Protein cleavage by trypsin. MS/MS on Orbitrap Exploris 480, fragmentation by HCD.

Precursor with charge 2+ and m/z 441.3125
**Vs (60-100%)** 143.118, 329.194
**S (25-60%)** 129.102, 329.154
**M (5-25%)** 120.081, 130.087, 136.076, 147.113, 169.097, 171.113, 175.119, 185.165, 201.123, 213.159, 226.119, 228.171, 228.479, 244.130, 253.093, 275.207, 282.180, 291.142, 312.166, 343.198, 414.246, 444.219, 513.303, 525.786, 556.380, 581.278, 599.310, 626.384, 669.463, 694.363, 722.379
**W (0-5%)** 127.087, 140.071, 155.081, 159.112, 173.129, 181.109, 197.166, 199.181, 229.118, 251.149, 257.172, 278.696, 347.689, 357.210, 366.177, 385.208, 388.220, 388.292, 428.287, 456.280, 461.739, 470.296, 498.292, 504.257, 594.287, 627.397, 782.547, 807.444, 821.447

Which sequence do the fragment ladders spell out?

Neutral precursor mass: 880.610 Da, from m/z 441.3125 at charge 2+.

y series, C-terminal end first, starting from the mass of water plus a proton (19.018):
y1 147.113: +128.095 = K
y2 275.207: +128.094 = K
y3 388.292: +113.085 = L/I
y5 556.380: +168.088 = a gap that may be A + P (this step gives no order)
y6 669.463: +113.083 = L/I
y7 782.547: +113.084 = L/I
How far from the last y ion to MH+? 99.07 = V

So far the sequence reads VLL[168.088]LKK, with masses in place of the unread parts. L is written for L/I.

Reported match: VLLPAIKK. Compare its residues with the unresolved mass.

168.088 Da is PA, whose residues add up to 168.090.
Calculated mass 880.611 Da; observed 880.610 Da.

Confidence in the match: confident, 99%
Explained peaks: 129.102 [y1-H2O], 130.087 [y1-NH3], 147.113 [y1], 185.165 [a2], 213.159 [b2], 275.207 [y2], 278.696 [y5++], 388.292 [y3], 556.380 [y5], 669.463 [y6], 782.547 [y7]
Probable second peptide in the scan: GIVKDIIHDPGR, charge 3, m/z 440.59; its peaks: 171.113 [b2], 175.119 [y1], 329.194 [y3], 444.219 [y4], 513.303 [b5], 581.278 [y5], 626.384 [b6], 694.363 [y6], 807.444 [y7]